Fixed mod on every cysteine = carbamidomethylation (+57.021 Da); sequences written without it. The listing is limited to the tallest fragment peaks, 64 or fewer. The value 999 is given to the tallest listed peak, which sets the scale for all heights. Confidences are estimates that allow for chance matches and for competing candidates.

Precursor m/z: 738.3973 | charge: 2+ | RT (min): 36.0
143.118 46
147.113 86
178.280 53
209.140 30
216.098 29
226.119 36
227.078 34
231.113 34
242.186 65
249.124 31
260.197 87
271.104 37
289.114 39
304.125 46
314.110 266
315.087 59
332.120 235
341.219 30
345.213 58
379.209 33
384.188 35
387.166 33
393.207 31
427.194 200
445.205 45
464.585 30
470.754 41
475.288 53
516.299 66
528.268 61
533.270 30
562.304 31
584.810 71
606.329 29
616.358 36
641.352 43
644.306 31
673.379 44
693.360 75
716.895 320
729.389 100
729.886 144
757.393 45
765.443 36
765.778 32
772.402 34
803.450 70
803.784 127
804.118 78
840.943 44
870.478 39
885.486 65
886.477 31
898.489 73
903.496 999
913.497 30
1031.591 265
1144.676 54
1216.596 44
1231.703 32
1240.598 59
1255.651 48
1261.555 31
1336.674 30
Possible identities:
1. (carb)-SNSLKPLSMSQLK, probability 90%
Mods: carbamylation on the N-terminus
Calculated mass: 1474.7814 Da
Precursor mass error: -0.9 ppm
Intensity explained: 61%
Bonds covered: 10 of 12
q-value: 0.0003
From protein: DNA repair and recombination protein RAD54B (RAD54B, Q9Y620)
Location: 860-872
Order not fixed by the main ion series: P6-L7, S10-Q11
Peak assignments:
143.118 46 unassigned
147.113 86 y1
178.280 53 unassigned
209.140 30 unassigned
216.098 29 internal-SQ
226.119 36 unassigned
227.078 34 b2-H2O
231.113 34 unassigned
242.186 65 y2-H2O
249.124 31 unassigned
260.197 87 y2
271.104 37 unassigned
289.114 39 unassigned
304.125 46 a3
314.110 266 b3-H2O
315.087 59 unassigned
332.120 235 b3
341.219 30 unassigned
345.213 58 unassigned
379.209 33 unassigned
384.188 35 unassigned
387.166 33 unassigned
393.207 31 unassigned
427.194 200 b4-H2O
445.205 45 b4
464.585 30 unassigned
470.754 41 unassigned
475.288 53 y4
516.299 66 y9 2+
528.268 61 unassigned
533.270 30 unassigned
562.304 31 unassigned
584.810 71 unassigned
606.329 29 y5
616.358 36 y11 2+
641.352 43 unassigned
644.306 31 internal-PLSMSQ
673.379 44 y12 2+
693.360 75 y6
716.895 320 unassigned
729.389 100 precursor-H2O 2+
729.886 144 precursor-NH3 2+
757.393 45 unassigned
765.443 36 unassigned
765.778 32 unassigned
772.402 34 unassigned
803.450 70 unassigned
803.784 127 unassigned
804.118 78 unassigned
840.943 44 unassigned
870.478 39 unassigned
885.486 65 y8-H2O
886.477 31 y8-NH3
898.489 73 unassigned
903.496 999 y8
913.497 30 unassigned
1031.591 265 y9
1144.676 54 y10
1216.596 44 b11
1231.703 32 y11
1240.598 59 unassigned
1255.651 48 unassigned
1261.555 31 unassigned
1336.674 30 unassigned

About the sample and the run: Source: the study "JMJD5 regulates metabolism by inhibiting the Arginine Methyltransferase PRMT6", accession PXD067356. Organisms in this study: Homo sapiens and Mus musculus. Recorded for this sample: genotype: JMJD5 catalytically dead mutant. For digestion, trypsin was used. How were the spectra acquired? On Orbitrap Fusion Lumos, using HCD.